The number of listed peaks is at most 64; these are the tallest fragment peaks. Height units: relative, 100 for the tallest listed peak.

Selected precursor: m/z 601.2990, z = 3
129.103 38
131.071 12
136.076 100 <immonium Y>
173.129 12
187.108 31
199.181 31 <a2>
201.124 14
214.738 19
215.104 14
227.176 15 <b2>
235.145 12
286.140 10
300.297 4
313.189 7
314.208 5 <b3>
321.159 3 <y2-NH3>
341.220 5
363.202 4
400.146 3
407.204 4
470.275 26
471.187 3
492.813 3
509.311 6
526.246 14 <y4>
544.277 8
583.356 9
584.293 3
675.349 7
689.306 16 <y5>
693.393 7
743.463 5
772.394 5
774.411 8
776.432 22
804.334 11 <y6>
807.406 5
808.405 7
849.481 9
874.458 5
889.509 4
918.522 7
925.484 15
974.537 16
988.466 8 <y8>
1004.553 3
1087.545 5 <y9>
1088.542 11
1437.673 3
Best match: IISDNTAVALDYGMYR [0.90]
Chemical formula: C79H124N20O26S
Matched intensity: 35%
Bonds covered: 7 of 15
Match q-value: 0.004
From protein: Heat shock protein 110 (PF3D7_0708800, Q8IC01)
Residues: 170-185
Taxon: Plasmodium falciparum
Order not fixed by the main ion series: D4-A7, A9-L10, G13-R16

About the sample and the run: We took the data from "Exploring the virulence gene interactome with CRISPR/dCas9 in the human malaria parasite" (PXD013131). Sample organism: Plasmodium falciparum 3D7. The study identifies proteins associated with var virulence gene regulatory elements in Plasmodium falciparum by targeting a tagged, catalytically inactive Cas9 to var promoters or introns, cross-linking, and immunoprecipitating chromatin for label-free proteomics. A non-targeted dCas9 strain served as background control, with replicate immunoprecipitations per strain. Formaldehyde cross-linked ring-stage parasites, nuclear chromatin sonicated, anti-HA immunoprecipitation of dCas9-3HA, on-bead trypsin/LysC digestion, C18 StageTip desalting; nanoLC-MS/MS data-dependent label-free on Q Exactive HF-X. Sample details: strain: 3D7. Digest: trypsin. Instrument = Q Exactive HF-X; fragmentation = HCD.